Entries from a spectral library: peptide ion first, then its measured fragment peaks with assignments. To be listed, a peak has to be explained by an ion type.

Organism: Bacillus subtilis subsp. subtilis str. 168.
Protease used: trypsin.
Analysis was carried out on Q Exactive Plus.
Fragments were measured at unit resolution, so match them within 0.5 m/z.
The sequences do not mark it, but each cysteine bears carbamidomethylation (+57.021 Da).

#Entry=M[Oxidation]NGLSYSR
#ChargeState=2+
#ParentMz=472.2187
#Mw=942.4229
n	m/z	intensidade	atribuição
1	797.5	1	y(7) M+1
2	796.5	5	y(7)
3	779.5	3	y(7)-17
4	683.5	8	y(6) M+1
5	682.5	40	y(6)
6	626.6	7	y(5) M+1
7	625.4	32	y(5)
8	519.4	2	b(5)
9	513.4	17	y(4) M+1
10	512.4	100	y(4)
11	502.3	6	b(5)-17
12	501.4	3	b(5)-18
13	494.3	3	y(4)-18
14	432.0	45	b(4)
15	425.3	42	y(3)
16	319.2	12	b(3)
17	302.1	6	b(3)-17
18	301.1	4	b(3)-18
19	262.1	31	y(2) or b(2)
20	175.2	4	y(1)
Est. probability: 0.99